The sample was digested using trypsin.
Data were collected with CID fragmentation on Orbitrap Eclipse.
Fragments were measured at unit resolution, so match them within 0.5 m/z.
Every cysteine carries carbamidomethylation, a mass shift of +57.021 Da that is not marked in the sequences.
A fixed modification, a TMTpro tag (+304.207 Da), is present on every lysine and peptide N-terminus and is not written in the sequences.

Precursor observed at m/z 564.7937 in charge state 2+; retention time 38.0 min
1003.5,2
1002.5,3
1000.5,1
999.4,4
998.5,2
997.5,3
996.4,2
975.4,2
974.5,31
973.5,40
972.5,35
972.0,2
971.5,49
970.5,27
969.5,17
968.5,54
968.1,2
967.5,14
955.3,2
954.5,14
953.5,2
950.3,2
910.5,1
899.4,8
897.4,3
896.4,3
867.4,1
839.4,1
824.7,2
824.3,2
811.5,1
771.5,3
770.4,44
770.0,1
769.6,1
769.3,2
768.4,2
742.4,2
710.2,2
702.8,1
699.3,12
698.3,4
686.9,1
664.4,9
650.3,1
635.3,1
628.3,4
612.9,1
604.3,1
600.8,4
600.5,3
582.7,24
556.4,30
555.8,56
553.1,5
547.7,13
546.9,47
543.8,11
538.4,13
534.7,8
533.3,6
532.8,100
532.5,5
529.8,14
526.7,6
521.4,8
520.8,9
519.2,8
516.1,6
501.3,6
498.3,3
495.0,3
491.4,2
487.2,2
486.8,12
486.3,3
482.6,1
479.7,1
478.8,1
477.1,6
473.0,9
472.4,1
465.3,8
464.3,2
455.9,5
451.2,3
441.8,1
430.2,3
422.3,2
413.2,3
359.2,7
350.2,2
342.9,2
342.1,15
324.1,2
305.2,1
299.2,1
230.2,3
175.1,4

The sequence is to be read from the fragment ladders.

The precursor is at m/z 564.7937, its charge is 2+, and its neutral mass is 1127.573 Da.

From the C-terminus, the y series, with water plus one proton (19.018) as its origin:
y1 175.1: +156.1 = R
y3 359.2: +184.1 = perhaps A + L/I, or P + S (order unknown)
y4 430.2: +71.0 = A
y5 501.3: +71.1 = A
y6 664.4: +163.1 = Y
The whole peptide (MH+) lies 464.2 above the last y ion, matching C(+57.02) with the terminal +304.21

Beginning at a proton (1.007), read the b ions from the N-terminus:
b1 465.3: +464.3 = C(+57.02) with the terminal +304.21
b2 628.3: +163.0 = Y
b3 699.3: +71.0 = A
b4 770.4: +71.1 = A
b6 954.5: +184.1 = perhaps A + L/I, or P + S (order unknown)
Last b ion to MH+ minus water: 156.1 = R

Partial sequence: CYAA(184.1 Da)R.

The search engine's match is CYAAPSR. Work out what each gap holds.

184.1: PS, 184.085 by calculation
Total: 1127.572 Da calculated, 1127.573 Da from the precursor.

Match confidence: confident, 99%
Identified fragments: 175.1 = y1; 342.1 = y3-NH3; 359.2 = y3; 413.2 = y4-NH3; 430.2 = y4; 465.3 = b1; 501.3 = y5; 555.8 = parent-H2O++; 600.5 = a2; 628.3 = b2; 664.4 = y6; 699.3 = b3; 770.4 = b4; 771.5 = b4 M+1; 954.5 = b6; 955.3 = b6 M+1